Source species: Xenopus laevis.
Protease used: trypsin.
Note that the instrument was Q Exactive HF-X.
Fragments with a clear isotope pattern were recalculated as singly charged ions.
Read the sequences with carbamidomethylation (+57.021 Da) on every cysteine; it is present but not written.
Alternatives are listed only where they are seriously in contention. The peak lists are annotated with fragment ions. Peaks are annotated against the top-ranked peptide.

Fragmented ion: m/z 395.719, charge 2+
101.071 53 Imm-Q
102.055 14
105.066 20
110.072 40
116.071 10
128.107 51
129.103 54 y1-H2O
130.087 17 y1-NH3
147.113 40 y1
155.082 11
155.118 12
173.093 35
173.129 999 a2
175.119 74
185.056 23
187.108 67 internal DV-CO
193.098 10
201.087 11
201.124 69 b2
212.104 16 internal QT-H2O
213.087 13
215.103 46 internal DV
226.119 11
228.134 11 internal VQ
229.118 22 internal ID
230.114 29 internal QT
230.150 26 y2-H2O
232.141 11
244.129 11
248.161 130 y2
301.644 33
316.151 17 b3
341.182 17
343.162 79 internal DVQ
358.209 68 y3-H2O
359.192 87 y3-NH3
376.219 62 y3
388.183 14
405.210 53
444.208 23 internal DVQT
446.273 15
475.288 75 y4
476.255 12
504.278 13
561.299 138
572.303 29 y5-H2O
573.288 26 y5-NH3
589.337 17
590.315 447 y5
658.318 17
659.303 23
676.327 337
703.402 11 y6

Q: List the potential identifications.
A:
#1 SIDVQTK | 99%

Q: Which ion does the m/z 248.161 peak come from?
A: m/z: 248.161 | Ion: y2 | Description: the last 2 residues (TK), charge 1+

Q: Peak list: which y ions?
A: y1, y2, y3, y4, y5 and y6.